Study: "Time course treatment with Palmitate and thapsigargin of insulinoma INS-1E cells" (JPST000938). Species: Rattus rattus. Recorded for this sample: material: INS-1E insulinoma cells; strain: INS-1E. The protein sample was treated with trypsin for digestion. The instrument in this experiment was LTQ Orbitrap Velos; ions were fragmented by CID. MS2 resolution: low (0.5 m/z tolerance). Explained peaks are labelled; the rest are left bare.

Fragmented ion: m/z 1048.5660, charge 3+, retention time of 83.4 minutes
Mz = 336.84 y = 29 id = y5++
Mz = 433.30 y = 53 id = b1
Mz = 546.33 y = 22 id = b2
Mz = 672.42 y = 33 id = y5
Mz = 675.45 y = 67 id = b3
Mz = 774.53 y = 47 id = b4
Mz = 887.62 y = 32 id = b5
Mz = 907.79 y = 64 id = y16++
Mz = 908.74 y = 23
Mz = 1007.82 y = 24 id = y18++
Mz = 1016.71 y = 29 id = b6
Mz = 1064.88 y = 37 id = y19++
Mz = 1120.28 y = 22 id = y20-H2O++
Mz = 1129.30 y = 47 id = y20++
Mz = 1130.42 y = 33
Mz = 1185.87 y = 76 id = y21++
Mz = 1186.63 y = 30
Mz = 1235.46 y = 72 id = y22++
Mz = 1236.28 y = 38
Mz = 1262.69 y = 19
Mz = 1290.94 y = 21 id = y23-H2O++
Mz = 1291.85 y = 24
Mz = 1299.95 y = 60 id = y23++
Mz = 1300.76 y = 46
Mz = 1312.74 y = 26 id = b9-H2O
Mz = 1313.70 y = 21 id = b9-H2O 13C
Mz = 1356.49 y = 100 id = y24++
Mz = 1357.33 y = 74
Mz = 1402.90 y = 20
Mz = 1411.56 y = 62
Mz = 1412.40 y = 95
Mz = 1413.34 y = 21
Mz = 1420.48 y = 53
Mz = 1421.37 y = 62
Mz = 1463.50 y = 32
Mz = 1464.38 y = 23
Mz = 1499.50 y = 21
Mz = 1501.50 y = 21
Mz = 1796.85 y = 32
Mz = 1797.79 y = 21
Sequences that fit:
1) [+304.2054]-QLEVIENSIPSVGLVEESEDRLVER	highly likely, 90%
Modifications: an iTRAQ 8-plex tag on the N-terminus
Theoretical neutral mass: 3142.6664 Da
Precursor mass error: +3.1 ppm
Intensity explained: 54%
Backbone bonds with an ion: 9 of 24
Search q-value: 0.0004
Measured neutral mass: 3142.676 Da
Residues the ladder does not order: S8-I9, P10-D20, R21-R25